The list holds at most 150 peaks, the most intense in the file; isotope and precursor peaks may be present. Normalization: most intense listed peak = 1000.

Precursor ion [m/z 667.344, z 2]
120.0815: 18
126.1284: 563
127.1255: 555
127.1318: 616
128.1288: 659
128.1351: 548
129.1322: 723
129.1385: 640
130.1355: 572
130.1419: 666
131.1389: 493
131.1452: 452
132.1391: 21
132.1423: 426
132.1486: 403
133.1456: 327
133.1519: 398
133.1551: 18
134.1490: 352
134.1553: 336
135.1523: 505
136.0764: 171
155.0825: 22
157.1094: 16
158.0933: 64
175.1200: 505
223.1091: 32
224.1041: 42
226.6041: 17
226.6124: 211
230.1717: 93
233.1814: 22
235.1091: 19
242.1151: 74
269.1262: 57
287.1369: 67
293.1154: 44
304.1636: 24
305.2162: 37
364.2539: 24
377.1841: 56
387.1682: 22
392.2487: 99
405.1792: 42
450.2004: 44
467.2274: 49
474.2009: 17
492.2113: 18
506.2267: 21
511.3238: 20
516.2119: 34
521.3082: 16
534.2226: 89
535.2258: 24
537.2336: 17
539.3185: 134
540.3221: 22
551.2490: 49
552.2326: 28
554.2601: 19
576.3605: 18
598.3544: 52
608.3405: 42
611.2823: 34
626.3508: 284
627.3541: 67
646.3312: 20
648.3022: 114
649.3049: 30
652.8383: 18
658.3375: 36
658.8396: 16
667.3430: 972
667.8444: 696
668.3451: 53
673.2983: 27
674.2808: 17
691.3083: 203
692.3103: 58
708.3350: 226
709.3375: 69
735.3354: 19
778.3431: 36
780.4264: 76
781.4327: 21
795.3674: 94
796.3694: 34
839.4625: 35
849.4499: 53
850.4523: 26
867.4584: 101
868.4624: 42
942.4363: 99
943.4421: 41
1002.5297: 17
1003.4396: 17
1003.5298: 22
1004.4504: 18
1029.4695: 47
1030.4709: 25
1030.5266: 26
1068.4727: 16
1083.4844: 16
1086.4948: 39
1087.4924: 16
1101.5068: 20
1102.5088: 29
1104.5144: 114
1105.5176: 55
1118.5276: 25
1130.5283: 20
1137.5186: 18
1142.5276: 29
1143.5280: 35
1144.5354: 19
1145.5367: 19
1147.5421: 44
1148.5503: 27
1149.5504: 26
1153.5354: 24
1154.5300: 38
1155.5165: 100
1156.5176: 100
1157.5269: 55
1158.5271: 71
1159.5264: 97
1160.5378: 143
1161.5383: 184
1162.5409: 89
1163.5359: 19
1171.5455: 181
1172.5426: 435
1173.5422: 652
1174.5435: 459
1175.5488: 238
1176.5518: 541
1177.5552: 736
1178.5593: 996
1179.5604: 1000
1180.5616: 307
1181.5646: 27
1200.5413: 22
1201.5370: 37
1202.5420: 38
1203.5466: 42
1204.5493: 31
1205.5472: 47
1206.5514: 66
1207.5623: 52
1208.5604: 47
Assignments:
667.34 → precursor^2
129.13 → reporter
667.84 → precursor^2 13C
130.14 → reporter
128.13 → reporter
129.14 → reporter
127.13 → reporter
130.14 → reporter
126.13 → reporter
127.13 → reporter
128.14 → reporter
135.15 → reporter
175.12 → y1
131.14 → reporter
131.15 → reporter
132.14 → reporter
132.15 → reporter
133.15 → reporter
134.15 → reporter
134.16 → reporter
133.15 → reporter
626.35 → b3
708.34 → y6
691.31 → y6-NH3
136.08 → immonium Y
539.32 → b2
867.46 → b6
942.44 → y8
392.25 → b1
795.37 → y7
534.22 → internal PGSYE
780.43 → b5
242.12 → internal SPG
709.34 → y6 13C
287.14 → y2-NH3
627.35 → b3 13C
158.09 → y1-NH3
692.31 → y6-NH3 13C
849.45 → b6-H2O
668.35 → precursor^2 13C2
598.35 → a3
467.23 → y3
450.20 → y3-NH3
608.34 → b3-H2O
224.10 → internal SPG-H2O
868.46 → b6 13C
405.18 → internal PGSY
943.44 → y8 13C
305.22 → whole tag
778.34 → y7-NH3
658.34 → precursor-H2O^2
839.46 → a6
796.37 → y7 13C
611.28 → y5
1030.53 → b7
850.45 → b6-H2O 13C
364.25 → a1
304.16 → y2
535.23 → internal PGSYE 13C
540.32 → b2 13C
132.14 → reporter
781.43 → b5 13C
511.32 → a2
554.26 → y4
120.08 → immonium F
133.16 → reporter
537.23 → y4-NH3
1002.53 → a7
658.84 → precursor-H2O^2 13C
157.11 → y1-H2O
521.31 → b2-H2O
Peptide candidates:
1. (+304.21)-SFSPGSYER	0.99
Mods: a TMTpro tag on the N-terminus
Formula: C53[13C]7H89N13[15N]2O19
Calculated monoisotopic mass: 1332.6635 Da
Share of listed intensity explained: 63%
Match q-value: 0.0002
Protein: Neurofibromin (Nf1, Q04690)
Protein positions: 2188-2196
Observed mass: 1332.673 Da

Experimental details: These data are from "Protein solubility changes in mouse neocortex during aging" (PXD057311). The specimen is from Mus musculus. Recorded for this sample: run type: fraction series; material: neocortex; fraction: basic pH fraction 64. Proteins were cut into peptides with trypsin. The measurements used Orbitrap Exploris 480 as the mass spectrometer and HCD for fragmentation.